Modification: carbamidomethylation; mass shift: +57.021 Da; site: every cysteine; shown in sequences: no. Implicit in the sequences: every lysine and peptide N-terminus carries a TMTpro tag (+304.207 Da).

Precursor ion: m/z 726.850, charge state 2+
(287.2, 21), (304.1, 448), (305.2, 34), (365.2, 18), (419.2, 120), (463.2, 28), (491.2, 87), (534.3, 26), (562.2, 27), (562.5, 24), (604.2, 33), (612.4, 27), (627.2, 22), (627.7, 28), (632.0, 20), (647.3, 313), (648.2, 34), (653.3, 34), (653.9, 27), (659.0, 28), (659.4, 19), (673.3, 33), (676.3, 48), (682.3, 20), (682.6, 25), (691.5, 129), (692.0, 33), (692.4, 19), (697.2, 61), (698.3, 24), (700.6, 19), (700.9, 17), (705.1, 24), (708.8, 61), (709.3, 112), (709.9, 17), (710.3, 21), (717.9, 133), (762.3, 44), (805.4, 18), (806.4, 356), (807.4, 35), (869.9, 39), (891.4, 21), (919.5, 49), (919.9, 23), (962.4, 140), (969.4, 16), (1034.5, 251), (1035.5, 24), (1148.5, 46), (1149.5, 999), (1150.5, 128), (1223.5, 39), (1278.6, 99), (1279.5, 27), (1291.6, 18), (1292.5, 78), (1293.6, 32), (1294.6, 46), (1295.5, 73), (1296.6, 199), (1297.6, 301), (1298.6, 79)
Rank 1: WAEDLDDER - firm
Matched intensity: 66%
Backbone bonds with an ion: 8 of 8
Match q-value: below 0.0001
Source protein: D-alanyl-D-alanine dipeptidase (KY5_1125, A0A291Q3P6)
Protein positions: 117-125
Taxon: Streptomyces formicae
Peak identities: 287.2: y2-NH3, 304.1: y2, 419.2: y3, 463.2: a1, 491.2: b1, 562.2: b2, 647.3: y5, 648.2: y5 iso1, 673.3: b3-H2O, 691.5: b3, 717.9: parent-H2O++, 762.3: y6, 806.4: b4, 807.4: b4 iso1, 891.4: y7, 919.5: b5, 962.4: y8, 1034.5: b6, 1035.5: b6 iso1, 1149.5: b7, 1150.5: b7 iso1, 1278.6: b8, 1279.5: b8 iso1

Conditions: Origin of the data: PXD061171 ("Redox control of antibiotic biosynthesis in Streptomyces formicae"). The biological source of the sample is Streptomyces formicae. The sample: material: whole-cell biomass; medium: SFM agar; time: 5 days growth. The proteins had been digested by trypsin. Measured on Orbitrap Eclipse (CID). MS2 resolution: low (0.5 m/z tolerance).